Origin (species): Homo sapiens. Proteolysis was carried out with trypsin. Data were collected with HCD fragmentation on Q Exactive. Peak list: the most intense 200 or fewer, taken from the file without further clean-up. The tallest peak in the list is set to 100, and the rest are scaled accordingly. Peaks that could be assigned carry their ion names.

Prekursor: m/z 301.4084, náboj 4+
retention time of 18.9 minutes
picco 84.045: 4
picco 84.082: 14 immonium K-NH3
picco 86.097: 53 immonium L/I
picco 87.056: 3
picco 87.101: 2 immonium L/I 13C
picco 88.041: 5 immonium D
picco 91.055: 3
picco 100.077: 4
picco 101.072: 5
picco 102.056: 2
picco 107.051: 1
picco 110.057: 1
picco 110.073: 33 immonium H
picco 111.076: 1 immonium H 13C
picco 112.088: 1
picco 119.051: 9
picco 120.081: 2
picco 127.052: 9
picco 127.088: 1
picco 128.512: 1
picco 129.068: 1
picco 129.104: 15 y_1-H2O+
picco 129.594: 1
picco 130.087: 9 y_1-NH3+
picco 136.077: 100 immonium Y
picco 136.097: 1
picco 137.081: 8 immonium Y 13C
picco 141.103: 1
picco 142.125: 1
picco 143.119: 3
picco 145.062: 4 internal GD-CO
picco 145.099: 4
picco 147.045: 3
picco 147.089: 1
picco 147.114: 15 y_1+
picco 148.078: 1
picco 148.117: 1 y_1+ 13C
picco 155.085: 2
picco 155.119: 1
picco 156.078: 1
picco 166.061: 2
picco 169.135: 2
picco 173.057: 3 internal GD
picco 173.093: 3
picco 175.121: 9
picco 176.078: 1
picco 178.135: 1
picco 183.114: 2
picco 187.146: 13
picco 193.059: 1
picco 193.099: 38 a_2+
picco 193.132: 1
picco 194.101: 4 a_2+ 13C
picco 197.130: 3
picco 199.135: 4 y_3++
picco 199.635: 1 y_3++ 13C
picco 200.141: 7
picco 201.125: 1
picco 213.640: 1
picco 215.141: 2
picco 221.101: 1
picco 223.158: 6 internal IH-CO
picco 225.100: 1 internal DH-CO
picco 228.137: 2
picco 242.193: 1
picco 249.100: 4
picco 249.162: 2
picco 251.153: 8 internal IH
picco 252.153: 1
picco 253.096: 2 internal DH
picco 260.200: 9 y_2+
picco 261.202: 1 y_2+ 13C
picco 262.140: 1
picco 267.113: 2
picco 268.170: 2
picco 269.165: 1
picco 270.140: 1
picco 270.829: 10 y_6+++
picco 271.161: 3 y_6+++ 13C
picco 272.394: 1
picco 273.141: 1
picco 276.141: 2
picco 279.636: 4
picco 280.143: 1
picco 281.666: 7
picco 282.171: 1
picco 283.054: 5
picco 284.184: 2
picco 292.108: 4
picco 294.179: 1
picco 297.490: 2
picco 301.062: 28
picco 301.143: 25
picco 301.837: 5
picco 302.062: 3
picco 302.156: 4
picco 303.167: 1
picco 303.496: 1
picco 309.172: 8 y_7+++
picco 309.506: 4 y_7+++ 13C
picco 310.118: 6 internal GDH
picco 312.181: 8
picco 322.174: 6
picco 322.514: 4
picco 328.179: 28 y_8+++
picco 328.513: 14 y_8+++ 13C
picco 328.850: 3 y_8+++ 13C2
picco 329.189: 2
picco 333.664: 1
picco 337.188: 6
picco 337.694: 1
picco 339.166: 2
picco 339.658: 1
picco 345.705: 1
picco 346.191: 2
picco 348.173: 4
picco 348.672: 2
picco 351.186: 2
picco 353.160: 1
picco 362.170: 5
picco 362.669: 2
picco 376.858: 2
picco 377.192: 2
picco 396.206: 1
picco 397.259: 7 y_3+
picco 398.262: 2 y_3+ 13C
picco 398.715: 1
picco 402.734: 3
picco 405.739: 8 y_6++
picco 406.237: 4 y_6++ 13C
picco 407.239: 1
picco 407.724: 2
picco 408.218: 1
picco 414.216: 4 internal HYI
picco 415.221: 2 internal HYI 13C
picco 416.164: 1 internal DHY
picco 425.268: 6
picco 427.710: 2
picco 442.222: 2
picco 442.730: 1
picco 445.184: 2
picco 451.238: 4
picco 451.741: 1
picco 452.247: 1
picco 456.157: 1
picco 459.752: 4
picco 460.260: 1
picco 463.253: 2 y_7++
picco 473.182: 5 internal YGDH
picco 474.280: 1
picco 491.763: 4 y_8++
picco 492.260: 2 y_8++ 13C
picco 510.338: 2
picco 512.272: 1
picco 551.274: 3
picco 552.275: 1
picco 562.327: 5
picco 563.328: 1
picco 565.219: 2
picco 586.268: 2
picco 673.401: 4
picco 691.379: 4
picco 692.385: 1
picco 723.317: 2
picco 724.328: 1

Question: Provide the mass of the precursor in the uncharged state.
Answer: The expression (m/z − 1.00728) × 4 evaluates to 1201.604 Da.

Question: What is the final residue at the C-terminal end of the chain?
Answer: Lysine, i.e. K.

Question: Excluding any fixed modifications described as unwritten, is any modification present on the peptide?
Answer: The answer is no.

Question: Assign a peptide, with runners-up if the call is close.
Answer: {"GYGDHYIHIK": 0.99}

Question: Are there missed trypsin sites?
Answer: None present.